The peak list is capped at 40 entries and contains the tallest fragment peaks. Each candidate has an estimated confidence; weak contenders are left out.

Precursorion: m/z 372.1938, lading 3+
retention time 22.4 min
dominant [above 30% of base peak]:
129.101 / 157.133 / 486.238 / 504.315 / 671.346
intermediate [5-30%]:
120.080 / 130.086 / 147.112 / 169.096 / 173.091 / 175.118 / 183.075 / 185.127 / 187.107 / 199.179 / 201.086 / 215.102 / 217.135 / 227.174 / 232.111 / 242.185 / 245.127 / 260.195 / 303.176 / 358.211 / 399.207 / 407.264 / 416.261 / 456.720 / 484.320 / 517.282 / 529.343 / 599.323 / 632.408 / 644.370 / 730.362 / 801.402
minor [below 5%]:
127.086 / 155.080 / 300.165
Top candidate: AIEAMISSHR
Certainty: 99%
Mass error: -0.5 ppm
Explained intensity: 29%
Taxon: Caenorhabditis elegans
Order taken from the database: A1-I2, S8-H9
Ion assignments: 157.13 a2; 175.12 y1; 185.13 b2; 300.17 y5++; 399.21 y3; 456.72 y8-H2O++; 486.24 y4; 599.32 y5; 730.36 y6; 801.40 y7

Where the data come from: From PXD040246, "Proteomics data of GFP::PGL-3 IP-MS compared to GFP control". The specimen is from Caenorhabditis elegans. Sample details: material: embryos; treatment: heat stress (26 °C); extract: GFP-Trap immunoprecipitation. Cleavage enzyme: trypsin. The measurements used Orbitrap Exploris 480 as the mass spectrometer and HCD for fragmentation.